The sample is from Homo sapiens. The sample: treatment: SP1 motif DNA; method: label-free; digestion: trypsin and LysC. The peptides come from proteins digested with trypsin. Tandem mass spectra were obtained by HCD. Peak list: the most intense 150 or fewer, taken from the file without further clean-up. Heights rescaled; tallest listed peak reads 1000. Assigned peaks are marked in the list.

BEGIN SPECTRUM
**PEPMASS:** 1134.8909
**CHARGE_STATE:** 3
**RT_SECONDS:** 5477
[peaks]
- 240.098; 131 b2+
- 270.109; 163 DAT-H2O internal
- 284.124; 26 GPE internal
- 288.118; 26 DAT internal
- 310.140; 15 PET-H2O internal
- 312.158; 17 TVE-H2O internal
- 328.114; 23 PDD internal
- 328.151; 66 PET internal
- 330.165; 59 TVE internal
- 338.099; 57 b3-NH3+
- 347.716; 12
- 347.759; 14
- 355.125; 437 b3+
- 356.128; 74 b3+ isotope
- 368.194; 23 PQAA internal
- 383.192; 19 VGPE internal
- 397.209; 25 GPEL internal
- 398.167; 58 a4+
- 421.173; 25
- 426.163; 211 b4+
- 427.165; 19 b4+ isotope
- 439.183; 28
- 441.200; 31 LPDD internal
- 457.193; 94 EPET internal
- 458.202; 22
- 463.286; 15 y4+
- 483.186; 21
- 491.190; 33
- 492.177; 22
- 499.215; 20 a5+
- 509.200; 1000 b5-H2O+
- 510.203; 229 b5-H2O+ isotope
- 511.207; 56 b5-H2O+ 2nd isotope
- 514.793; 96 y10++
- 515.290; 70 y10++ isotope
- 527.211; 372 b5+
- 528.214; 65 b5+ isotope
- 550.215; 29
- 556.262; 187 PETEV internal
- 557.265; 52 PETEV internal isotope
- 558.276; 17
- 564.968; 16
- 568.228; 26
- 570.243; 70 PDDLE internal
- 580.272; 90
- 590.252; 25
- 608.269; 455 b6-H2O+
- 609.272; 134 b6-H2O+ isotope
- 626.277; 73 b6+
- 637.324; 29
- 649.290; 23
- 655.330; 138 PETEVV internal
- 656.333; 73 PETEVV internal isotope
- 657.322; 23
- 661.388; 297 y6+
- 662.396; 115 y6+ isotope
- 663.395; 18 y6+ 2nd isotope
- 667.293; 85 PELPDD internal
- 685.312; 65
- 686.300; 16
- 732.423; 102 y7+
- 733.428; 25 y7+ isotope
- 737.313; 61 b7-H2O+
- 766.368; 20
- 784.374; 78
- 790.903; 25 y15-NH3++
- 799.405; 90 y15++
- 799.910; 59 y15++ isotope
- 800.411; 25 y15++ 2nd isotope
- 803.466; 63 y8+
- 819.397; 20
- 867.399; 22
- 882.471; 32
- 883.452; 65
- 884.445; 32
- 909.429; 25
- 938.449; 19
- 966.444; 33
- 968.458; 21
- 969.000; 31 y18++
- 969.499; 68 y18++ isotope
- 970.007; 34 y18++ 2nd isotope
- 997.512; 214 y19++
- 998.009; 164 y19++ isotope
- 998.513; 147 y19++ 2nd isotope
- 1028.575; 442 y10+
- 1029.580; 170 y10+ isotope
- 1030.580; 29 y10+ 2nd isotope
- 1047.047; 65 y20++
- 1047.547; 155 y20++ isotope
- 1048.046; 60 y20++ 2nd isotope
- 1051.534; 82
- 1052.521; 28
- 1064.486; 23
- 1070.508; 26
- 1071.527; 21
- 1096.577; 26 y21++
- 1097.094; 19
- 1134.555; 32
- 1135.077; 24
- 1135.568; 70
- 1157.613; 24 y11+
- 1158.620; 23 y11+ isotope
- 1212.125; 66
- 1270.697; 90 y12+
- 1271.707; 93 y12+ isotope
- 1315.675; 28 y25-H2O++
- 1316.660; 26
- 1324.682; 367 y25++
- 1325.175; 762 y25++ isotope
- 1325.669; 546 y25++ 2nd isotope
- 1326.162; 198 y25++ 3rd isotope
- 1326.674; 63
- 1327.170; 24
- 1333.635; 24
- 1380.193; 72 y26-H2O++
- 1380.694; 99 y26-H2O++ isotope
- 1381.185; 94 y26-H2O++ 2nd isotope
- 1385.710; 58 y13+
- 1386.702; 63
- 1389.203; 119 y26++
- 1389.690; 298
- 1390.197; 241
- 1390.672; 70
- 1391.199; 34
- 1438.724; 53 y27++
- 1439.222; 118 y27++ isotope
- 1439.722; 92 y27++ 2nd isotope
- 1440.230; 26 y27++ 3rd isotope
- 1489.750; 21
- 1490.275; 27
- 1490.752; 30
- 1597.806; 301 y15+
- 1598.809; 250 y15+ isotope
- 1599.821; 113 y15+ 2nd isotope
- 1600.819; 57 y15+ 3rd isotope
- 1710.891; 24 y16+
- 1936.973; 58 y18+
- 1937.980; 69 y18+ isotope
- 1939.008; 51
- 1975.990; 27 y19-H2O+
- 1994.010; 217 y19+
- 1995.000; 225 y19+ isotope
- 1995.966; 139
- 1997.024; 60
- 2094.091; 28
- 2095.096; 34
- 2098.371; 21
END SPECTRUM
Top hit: (pyro)-QQDATVEPETEVVGPELPDDLEPQAAPTSTKK
How sure: 99%
PTMs: cyclisation to pyroglutamate on the N-terminus
Theoretical neutral mass: 3401.6362 Da
Error: +4.3 ppm
Intensity explained: 82%
Backbone bonds with an ion: 20 of 31
From protein: DNA-directed RNA polymerase I subunit RPA34 (POLR1G, O15446)
Neutral mass: 3401.651 Da
Residues whose order the peaks leave open: Q1-Q2, P8-E11, P15-E16, P18-D19, P23-Q24, P27-T28, S29-K32